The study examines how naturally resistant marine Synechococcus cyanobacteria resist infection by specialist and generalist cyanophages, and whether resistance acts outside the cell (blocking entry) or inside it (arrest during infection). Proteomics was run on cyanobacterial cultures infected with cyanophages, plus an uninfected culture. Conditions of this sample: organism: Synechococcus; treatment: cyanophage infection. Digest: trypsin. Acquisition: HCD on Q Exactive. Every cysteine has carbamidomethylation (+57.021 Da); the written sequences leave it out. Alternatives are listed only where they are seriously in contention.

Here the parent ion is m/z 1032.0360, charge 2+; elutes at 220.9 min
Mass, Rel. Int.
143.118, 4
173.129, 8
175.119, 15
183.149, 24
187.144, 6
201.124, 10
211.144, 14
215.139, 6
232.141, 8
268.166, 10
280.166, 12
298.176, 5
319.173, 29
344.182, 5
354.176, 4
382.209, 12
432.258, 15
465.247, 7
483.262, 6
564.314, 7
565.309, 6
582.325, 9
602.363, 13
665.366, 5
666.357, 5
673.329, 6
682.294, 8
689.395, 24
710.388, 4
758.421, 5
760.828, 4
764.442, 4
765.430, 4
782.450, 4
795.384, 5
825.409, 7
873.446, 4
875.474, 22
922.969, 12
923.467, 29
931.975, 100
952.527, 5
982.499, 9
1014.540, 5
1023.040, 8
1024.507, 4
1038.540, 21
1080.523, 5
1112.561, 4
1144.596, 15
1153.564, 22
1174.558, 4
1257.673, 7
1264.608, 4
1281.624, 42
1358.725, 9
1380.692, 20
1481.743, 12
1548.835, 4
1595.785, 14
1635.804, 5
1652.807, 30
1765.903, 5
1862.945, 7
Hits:
  VTPIGNTVQDYWSGLISGR (prob. 99%)
Elemental formula: C92H143N25O29; Precursor mass error: +4.4 ppm; Intensity explained: 76%; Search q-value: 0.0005; Specificity: one end was not made by the enzyme; Order not shown by the fragments: G14-L15
Fragment ions:
a2	173.129
y1	175.119
internal PI-CO	183.149
b2	201.124
internal PI	211.144
y2	232.141
internal PIG	268.166
b3-H2O	280.166
b3	298.176
y3	319.173
internal PIGN	382.209
y4	432.258
b6-H2O	564.314
b6	582.325
y6	602.363
b7-H2O	665.366
y7	689.395
y8	875.474
y17-H2O^2+	922.969
y17-NH3^2+	923.467
y17^2+	931.975
y18^2+	982.499
y9	1038.540
y10	1153.564
y11-NH3	1264.608
y11	1281.624
y12	1380.692
y13	1481.743
y14	1595.785
y15	1652.807
y16	1765.903
y17	1862.945